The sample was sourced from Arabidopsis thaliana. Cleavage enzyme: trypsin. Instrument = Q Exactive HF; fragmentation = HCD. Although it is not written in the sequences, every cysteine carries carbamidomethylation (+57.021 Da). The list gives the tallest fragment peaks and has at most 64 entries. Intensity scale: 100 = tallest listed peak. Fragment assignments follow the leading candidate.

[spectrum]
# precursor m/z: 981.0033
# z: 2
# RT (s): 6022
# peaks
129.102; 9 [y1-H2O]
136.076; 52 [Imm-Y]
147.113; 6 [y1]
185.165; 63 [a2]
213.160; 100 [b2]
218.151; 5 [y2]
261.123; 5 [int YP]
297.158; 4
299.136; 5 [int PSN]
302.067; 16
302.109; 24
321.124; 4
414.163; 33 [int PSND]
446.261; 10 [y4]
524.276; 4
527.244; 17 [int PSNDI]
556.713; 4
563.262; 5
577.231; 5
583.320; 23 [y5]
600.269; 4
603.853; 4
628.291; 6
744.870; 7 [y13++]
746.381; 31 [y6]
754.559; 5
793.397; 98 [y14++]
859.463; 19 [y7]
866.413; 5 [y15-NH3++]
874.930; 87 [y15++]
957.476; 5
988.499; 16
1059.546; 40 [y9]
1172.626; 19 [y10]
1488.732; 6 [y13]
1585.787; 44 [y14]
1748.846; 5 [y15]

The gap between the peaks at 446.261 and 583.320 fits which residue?
The distance between the peaks is 137.059, which fits the residue mass of histidine (H), 137.059.

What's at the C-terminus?
K (lysine).

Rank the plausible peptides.
VIYPSNDIAEIYHDLAK, probability 99%